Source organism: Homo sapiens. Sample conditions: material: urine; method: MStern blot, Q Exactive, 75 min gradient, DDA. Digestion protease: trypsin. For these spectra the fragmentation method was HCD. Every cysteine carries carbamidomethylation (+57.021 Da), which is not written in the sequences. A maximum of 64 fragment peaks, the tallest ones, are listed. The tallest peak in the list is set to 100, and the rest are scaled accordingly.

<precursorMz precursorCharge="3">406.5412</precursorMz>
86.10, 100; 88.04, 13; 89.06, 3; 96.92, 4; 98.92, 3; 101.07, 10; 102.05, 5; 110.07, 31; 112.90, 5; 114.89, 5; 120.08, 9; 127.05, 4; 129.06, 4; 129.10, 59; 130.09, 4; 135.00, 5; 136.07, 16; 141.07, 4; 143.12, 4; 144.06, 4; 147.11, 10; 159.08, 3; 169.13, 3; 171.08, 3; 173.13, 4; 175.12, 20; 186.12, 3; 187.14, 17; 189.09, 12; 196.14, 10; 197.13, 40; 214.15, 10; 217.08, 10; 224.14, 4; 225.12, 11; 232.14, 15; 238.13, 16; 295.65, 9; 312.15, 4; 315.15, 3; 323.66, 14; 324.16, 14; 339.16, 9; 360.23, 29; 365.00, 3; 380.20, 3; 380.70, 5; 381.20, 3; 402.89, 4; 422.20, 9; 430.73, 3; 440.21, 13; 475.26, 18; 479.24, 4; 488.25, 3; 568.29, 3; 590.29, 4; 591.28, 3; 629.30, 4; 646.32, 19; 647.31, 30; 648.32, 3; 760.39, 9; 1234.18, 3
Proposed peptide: QLDTLGN[Deamidated]DKGR, 0.99
PTMs: deamidation on N7; Calculated monoisotopic mass: 1216.6048 Da; Intensity explained: 52%; Backbone bonds with an ion: 7 of 10; From protein: Keratin, type II cytoskeletal 4 (KRT4, P19013); Location: 198-208; Taxon: Homo sapiens; Measured neutral mass: 1216.602 Da; Stretches of unproven order: Q1-T4
Fragment ions: 86.10 (L/I immonium); 88.04 (D immonium); 101.07 (a1); 175.12 (y1); 186.12 (internal KG); 189.09 (internal DT-CO); 214.15 (a2); 217.08 (internal DT); 224.14 (b2-H2O); 225.12 (b2-NH3); 232.14 (y2); 238.13 (y4++); 295.65 (y5++); 315.15 (y6-H2O++); 324.16 (y6++); 339.16 (b3-H2O); 360.23 (y3); 380.70 (y7++); 440.21 (b4-H2O); 475.26 (y4); 590.29 (y5); 629.30 (y6-H2O); 647.31 (y6); 760.39 (y7)